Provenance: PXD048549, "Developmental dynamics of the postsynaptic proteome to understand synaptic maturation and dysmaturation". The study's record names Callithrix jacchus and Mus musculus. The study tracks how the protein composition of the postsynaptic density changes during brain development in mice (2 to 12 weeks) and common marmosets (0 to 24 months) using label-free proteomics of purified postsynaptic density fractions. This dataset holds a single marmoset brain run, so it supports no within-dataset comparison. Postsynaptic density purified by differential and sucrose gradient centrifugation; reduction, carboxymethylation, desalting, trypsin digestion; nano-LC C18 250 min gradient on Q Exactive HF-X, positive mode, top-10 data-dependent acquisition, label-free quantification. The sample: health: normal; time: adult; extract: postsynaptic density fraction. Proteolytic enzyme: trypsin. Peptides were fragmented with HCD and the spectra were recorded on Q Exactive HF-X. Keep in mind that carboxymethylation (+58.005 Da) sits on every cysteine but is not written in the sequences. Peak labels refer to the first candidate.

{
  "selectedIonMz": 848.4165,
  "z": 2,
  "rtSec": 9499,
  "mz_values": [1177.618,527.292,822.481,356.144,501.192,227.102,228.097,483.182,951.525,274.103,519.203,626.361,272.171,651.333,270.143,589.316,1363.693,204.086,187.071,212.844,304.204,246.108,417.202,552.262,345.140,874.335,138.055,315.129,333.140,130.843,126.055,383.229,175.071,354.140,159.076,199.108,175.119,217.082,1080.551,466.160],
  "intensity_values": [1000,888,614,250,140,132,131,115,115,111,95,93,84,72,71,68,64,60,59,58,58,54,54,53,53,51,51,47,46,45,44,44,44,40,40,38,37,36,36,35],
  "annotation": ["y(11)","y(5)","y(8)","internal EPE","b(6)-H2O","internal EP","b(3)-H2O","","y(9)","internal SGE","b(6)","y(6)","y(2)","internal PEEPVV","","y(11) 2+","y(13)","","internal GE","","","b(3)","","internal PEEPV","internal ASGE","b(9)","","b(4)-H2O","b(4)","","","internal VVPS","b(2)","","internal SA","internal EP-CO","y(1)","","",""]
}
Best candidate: SSASGEPEEPVVPSAPR
Estimated probability: 99%
Alternatives: -
Mods: none
Matched intensity: 86%
Cleavages seen: 10 of 16
Organism: Callithrix jacchus
Order taken from the database: G5-E6, P7-E8, P10-V11, P13-A15